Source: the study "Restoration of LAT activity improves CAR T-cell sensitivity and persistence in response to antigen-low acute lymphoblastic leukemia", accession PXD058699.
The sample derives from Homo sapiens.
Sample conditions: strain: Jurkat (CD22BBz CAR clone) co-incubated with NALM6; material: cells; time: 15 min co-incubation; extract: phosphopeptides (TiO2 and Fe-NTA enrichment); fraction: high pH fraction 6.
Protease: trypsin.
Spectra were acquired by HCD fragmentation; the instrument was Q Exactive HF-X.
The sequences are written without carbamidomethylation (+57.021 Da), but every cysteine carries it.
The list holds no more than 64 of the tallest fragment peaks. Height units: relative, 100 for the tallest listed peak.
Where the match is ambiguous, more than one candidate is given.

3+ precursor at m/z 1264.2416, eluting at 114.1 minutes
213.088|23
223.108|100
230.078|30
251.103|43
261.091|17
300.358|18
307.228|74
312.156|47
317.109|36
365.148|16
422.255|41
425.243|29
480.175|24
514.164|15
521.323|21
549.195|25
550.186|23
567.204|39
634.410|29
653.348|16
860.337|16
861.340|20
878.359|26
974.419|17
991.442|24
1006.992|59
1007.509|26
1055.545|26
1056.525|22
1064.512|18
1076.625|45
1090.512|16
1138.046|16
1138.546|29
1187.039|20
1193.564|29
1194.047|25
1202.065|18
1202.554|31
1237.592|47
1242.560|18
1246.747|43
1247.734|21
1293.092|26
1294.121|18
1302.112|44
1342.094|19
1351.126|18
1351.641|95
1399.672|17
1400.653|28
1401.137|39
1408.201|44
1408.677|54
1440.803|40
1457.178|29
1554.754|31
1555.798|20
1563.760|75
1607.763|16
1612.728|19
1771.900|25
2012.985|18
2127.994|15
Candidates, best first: {"SYNDSPDVIVEAQFDGS[Phospho]DSEDGHGITQNVLVDGVK[Label:2H(4)]": "moderate, 65%", "SYNDSPDVIVEAQFDGSDS[Phospho]EDGHGITQNVLVDGVK[Label:2H(4)]": "very weak, 35%"}
Same sequence; the site is what is uncertain.
Protein: DIS3-like exonuclease 2 (DIS3L2, Q8IYB7); Protein's organism: Homo sapiens; Precursor neutral mass: 3789.703 Da
Ions assigned under the best match:
213.088 int. PD
223.108 a(2)
230.078 int. ND
251.103 b(2)
307.228 y(3)
312.156 int. PDV
317.109 int. NDS
365.148 b(3)
422.255 y(4)
425.243 int. PDVI
480.175 b(4)
521.323 y(5)
549.195 b(5)-H2O
550.186 b(5)-NH3
567.204 b(5)
634.410 y(6)
860.337 b(8)-H2O
861.340 b(8)-NH3
878.359 b(8)
974.419 b(9)-NH3
991.442 b(9)
1006.992 y(20)-H3PO4++
1064.512 y(21)-H3PO4++
1076.625 y(10)
1090.512 b(10)
1138.046 y(22)-H3PO4++
1138.546 y(22)-H3PO4++ 13C
1187.039 y(22)++
1202.065 y(23)-H3PO4++
1237.592 y(24)-H3PO4++
1242.560 y(23)-NH3++
1246.747 y(12)
1302.112 y(25)-H3PO4++
1342.094 y(25)-H2O++
1351.126 y(25)++
1351.641 y(26)-H3PO4++
1400.653 y(26)++
1408.201 y(27)-H3PO4++
1440.803 y(14)
1457.178 y(27)++
1563.760 y(30)-H3PO4++
1612.728 y(30)++
1771.900 y(17)
2012.985 y(20)-H3PO4
2127.994 y(21)-H3PO4